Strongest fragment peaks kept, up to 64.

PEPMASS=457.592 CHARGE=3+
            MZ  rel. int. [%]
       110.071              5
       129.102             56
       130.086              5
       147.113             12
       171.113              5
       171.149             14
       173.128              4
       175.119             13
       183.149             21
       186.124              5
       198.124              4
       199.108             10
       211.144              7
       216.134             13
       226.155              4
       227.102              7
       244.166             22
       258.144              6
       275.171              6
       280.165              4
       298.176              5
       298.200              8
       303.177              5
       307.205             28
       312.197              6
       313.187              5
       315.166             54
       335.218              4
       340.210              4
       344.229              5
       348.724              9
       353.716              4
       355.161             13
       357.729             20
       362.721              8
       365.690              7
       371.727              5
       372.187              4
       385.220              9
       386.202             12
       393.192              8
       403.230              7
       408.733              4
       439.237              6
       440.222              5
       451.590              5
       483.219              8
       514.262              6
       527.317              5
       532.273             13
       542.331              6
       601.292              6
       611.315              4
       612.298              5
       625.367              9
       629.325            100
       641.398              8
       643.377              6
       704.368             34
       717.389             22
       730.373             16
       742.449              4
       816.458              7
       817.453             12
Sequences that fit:
- SKKPTVTPEQQK 0.99
Mods: none | Theoretical neutral mass: 1369.7565 Da | Cleavages seen: 9 of 11 | Species: Phaffia rhodozyma | Residues the ladder does not order: S1-K2, P4-T5
Fragment ions: 129.10 y1-H2O; 130.09 y1-NH3; 147.11 y1; 198.12 b2-H2O; 199.11 b2-NH3; 216.13 b2; 226.16 internal-KP; 227.10 internal-PE; 258.14 y2-NH3; 275.17 y2; 280.17 internal-PTV-H2O; 298.18 internal-PTV; 312.20 b6-H2O(2+); 315.17 y5(2+); 344.23 b3; 355.16 internal-PEQ; 362.72 b7-H2O(2+); 365.69 y6(2+); 371.73 b7(2+); 385.22 y3-H2O; 386.20 y3-NH3; 403.23 y3; 451.59 p-H2O(3+); 483.22 internal-PEQQ; 514.26 y4-H2O; 532.27 y4; 542.33 b5; 611.32 y5-H2O; 612.30 y5-NH3; 629.33 y5; 641.40 b6; 730.37 y6; 742.45 b7

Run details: The biological material was derived from Phaffia rhodozyma. Experimental condition: strain: CBS 6938; material: cells; time: 12 h culture; extract: K-ε-GG ubiquitin remnant peptide enrichment. Protein digestion was performed with trypsin. Which instrument and fragmentation? Q Exactive HF-X and HCD.